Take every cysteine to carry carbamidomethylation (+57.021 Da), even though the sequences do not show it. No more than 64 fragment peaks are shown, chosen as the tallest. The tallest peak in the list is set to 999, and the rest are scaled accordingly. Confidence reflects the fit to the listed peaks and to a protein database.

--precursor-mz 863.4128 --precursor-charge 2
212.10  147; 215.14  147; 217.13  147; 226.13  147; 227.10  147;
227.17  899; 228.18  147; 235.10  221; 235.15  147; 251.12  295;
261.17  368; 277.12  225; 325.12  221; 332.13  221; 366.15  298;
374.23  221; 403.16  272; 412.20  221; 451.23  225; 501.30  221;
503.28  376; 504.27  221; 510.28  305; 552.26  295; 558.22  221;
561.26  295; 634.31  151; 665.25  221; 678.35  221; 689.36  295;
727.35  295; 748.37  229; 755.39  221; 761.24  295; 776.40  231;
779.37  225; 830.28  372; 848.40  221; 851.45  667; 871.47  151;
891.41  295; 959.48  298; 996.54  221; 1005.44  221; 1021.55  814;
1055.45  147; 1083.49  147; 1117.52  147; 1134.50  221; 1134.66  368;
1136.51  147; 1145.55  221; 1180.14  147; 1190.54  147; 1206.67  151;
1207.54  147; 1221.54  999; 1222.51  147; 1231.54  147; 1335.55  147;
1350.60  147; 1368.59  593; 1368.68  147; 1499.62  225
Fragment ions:
y3 +INK 374.23
y4 +E 503.28
y5 +W 689.36
y6 +S 776.40
y7 +D 891.41
y8 +N 1005.44
y9 +E 1134.50
y10 +S 1221.54
y11 +F 1368.59
y12 +M 1499.62
b2 +IL 227.17
y11-H2O 1350.60
b11-NH3 1335.55
int MFS 366.15
What it could be: {"ILMFSENDSWEINK": "confident, 99%"}
Error: +1.8 ppm; Share of listed intensity explained: 31%; Cleavages seen: 10 of 13; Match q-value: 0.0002; Measured neutral mass: 1724.811 Da

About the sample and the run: Sample origin: Oncorhynchus mykiss. Enzyme used for proteolysis: trypsin. Which instrument? TripleTOF 5600.